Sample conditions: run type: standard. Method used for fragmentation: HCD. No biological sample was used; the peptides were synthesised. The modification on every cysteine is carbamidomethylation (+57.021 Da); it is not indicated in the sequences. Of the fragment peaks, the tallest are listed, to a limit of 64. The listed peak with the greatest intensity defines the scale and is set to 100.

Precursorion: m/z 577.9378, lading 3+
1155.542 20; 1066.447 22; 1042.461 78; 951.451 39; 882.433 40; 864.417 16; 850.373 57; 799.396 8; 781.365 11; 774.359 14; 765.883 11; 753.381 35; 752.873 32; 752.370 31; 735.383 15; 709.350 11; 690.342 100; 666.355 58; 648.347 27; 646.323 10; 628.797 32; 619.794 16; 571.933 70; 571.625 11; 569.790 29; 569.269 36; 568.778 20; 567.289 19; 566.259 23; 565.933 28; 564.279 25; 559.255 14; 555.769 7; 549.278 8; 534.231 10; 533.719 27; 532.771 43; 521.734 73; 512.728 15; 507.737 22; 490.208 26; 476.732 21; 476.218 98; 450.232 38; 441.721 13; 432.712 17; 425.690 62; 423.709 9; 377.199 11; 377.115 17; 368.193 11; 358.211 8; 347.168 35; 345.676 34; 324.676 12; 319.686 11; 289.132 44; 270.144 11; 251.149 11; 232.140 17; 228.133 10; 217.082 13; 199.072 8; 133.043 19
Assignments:
y2 +GR 232.140
y3 +D 347.168
y4 +E 476.218
y5(2+) +T 289.132
y6 +I 690.342
y6(2+) 345.676
y7 +C 850.373
y7(2+) 425.690
y8(2+) +E 490.208
y9 +S 1066.447
y9(2+) 533.719
b2 +LH 251.149
b5 +TQS 567.289
b6 +V 666.355
b7 +S 753.381
b7(2+) 377.199
b8 +E 882.433
b8(2+) 441.721
b9 +C 1042.461
b9(2+) 521.734
b10 +I 1155.542
b11(2+) +T 628.797
y5-H2O 559.255
b5-H2O 549.278
b6-H2O 648.347
b6-H2O(2+) 324.676
b7-H2O 735.383
b7-H2O(2+) 368.193
b8-H2O 864.417
b8-H2O(2+) 432.712
b9-H2O(2+) 512.728
b10-H2O(2+) 569.269
b11-H2O(2+) 619.794
precursor-H2O(3+) 571.933
internal SE-H2O 199.072
internal SE 217.082
internal SEC 377.115
C(cam) immonium 133.043
Rank 1: LHTQSVSECITEDGR
How sure: 99%
Modified residues: only the fixed ones; Monoisotopic mass: 1730.7894 Da; Observed mass: 1730.792 Da; Order not fixed by the main ion series: L1-H2, T3-S5, G14-R15